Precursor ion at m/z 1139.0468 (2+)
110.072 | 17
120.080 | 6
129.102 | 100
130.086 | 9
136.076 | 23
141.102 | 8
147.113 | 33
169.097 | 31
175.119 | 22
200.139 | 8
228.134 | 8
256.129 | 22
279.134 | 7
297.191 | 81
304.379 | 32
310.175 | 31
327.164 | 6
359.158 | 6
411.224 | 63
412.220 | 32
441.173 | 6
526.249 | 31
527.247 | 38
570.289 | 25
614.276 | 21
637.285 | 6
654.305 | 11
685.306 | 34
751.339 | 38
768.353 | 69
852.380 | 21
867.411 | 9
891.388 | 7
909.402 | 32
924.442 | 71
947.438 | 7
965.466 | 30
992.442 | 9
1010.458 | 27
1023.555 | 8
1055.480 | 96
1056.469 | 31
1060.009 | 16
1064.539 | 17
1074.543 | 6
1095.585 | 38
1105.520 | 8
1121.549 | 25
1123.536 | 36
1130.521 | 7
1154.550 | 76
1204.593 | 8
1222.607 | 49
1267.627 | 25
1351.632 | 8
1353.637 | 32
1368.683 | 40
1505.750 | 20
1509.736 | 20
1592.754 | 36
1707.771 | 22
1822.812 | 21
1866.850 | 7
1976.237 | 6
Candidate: SAPAKDDSHTIVMGVNQDTYK
Match confidence: 99%
Formula: C96H153N27O35S
Matched intensity: 83%
Backbone bonds with an ion: 19 of 20
Observed mass: 2276.079 Da
Peptide ends: one end was not made by the enzyme
Order not shown by the fragments: S1-A2
Labelled peaks: 147.113 y1+ | 310.175 y2+ | 411.224 y3+ | 526.249 y4+ | 654.305 y5+ | 768.353 y6+ | 867.411 y7+ | 924.442 y8+ | 1055.480 y9+ | 1154.550 y10+ | 1267.627 y11+ | 1368.683 y12+ | 1505.750 y13+ | 1592.754 y14+ | 1707.771 y15+ | 1822.812 y16+ | 1060.009 y19++ | 256.129 b3+ | 327.164 b4+ | 570.289 b6+ | 685.306 b7+ | 909.402 b9+ | 1010.458 b10+ | 1123.536 b11+ | 1222.607 b12+ | 1353.637 b13+ | 1509.736 b15+ | 1866.850 b18+ | 129.102 y1-H2O+ | 130.086 y1-NH3+ | 637.285 y5-NH3+ | 1351.632 y12-NH3+ | 891.388 b9-H2O+ | 992.442 b10-H2O+ | 1105.520 b11-H2O+ | 1204.593 b12-H2O+ | 228.134 a3+ | 1130.521 p-NH3++ | 141.102 int(AP-CO) | 169.097 int(AP) | 200.139 int(AK) | 297.191 int(PAK) | 359.158 int(KDD) | 412.220 int(PAKD) | 441.173 int(DSHT) | 527.247 int(PAKDD) | 614.276 int(PAKDDS) | 110.072 imm H | 136.076 imm Y

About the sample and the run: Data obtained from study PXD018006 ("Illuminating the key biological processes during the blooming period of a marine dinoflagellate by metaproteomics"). Sample: Prorocentrum donghaiense. Metaproteomic comparison of field-collected cells of the bloom-forming marine dinoflagellate Prorocentrum donghaiense at non-bloom, mid-bloom and late-bloom stages, asking how high biomass growth is sustained under low CO2 and inorganic nutrients. The deposited runs appear to be high-pH fractions of peptide samples. Sample conditions: material: cells (field phytoplankton); setting: coastal sea, dinoflagellate bloom area; extract: tryptic peptides, high-pH reversed-phase fraction. Cleaved with trypsin. Measured on Q Exactive HF (HCD).